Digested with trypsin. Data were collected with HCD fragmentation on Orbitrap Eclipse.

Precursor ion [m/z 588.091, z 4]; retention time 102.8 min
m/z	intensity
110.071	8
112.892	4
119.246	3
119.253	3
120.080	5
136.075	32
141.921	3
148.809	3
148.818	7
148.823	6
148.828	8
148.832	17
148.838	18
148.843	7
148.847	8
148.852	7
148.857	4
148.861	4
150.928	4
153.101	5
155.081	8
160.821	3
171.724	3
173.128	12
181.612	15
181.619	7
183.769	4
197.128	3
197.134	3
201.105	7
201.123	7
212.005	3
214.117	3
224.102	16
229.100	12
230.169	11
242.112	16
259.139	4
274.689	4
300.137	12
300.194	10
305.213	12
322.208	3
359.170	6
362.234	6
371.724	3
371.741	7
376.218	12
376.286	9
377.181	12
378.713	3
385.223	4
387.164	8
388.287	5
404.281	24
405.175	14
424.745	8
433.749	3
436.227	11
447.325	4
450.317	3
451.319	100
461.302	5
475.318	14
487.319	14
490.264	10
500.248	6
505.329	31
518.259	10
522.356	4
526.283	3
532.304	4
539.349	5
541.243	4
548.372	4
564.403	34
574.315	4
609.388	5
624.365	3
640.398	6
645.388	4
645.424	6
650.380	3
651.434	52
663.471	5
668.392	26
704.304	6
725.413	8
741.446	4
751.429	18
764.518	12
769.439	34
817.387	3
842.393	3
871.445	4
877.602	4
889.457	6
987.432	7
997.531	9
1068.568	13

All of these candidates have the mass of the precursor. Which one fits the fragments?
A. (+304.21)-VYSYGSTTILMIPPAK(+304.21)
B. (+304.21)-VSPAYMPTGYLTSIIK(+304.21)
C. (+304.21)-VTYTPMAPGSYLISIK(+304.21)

Choice C, (+304.21)-VTYTPMAPGSYLISIK(+304.21).

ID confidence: very strong, 99%
Ion assignments: 451.319 [y1]; 651.434 [y3]; 564.403 [y2]; 769.439 [b4]; 136.075 [Imm-Y]; 505.329 [b2]; 668.392 [b3]; 404.281 [b1]; 751.429 [b4-H2O]; 224.102 [int PGS-H2O]; 242.112 [int PGS]; 405.175 [int PGSY]; 487.319 [b2-H2O]; 1068.568 [b7]; 764.518 [y4]; 173.128 [int IS-CO]; 300.137 [int PMA]; 305.213 [whole tag]; 229.100 [int PM]; 518.259 [int PGSYL]; 997.531 [b6]; 376.286 [a1]; 155.081 [int PG]; 201.123 [int IS]; 201.105 [int PM-CO]; 640.398 [a3]; 741.446 [a4]; 541.243 [int PMAPGS]; 877.602 [y5]; 650.380 [b3-H2O]